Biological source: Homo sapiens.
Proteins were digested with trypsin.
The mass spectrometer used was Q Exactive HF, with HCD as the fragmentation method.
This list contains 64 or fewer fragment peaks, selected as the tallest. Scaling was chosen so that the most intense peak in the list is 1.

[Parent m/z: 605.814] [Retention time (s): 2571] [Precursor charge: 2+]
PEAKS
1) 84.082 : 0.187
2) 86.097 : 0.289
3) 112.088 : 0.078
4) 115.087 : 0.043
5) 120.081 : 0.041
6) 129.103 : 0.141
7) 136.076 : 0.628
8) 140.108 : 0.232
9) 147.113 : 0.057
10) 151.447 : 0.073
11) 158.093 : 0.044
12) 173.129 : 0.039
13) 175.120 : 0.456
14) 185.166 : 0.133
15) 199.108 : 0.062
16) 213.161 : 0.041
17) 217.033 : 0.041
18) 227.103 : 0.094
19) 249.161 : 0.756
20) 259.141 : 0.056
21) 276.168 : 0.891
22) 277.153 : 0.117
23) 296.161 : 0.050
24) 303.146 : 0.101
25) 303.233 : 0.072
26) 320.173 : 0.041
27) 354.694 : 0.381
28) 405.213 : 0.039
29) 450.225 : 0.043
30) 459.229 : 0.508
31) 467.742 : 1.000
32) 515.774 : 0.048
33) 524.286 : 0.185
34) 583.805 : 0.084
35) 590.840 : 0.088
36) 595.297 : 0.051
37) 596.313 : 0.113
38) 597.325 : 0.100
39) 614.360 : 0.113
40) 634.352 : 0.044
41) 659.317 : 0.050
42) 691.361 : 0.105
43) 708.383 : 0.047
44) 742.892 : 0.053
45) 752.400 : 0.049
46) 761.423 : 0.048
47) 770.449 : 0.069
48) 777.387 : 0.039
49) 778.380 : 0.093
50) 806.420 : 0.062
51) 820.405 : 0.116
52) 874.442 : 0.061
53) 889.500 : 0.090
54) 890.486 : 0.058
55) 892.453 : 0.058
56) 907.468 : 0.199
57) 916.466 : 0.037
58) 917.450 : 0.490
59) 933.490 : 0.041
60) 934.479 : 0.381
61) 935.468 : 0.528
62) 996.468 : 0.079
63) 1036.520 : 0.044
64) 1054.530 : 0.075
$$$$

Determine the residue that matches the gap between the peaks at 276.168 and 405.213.
A residue mass of 129.043, that of glutamate (E), matches the observed gap of 129.045.

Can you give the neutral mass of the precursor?
The value is 1209.613 Da, the product of (m/z − 1.00728) and 2.

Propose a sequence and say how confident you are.
YLPEFRETR
Reliability: 99%

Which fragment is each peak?
175.120 -> y1, 276.168 -> y2, 405.213 -> y3, 708.383 -> y5, 354.694 -> y5(2+), 934.479 -> y7, 467.742 -> y7(2+), 524.286 -> y8(2+), 277.153 -> b2, 806.420 -> b6, 935.468 -> b7, 1036.520 -> b8, 158.093 -> y1-17, 691.361 -> y5-17, 820.405 -> y6-17, 916.466 -> y7-18, 515.774 -> y8-17(2+), 259.141 -> b2-18, 917.450 -> b7-18, 459.229 -> b7-18(2+), 249.161 -> a2, 907.468 -> a7, 199.108 -> int. PE-28, 227.103 -> int. PE, 659.317 -> int. PEFRE, 86.097 -> immonium L/I, 112.088 -> immonium R-17, 120.081 -> immonium F, 136.076 -> immonium Y

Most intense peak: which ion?
The ion y7(2+) accounts for m/z 467.742: the last 7 residues (PEFRETR), charge 2+.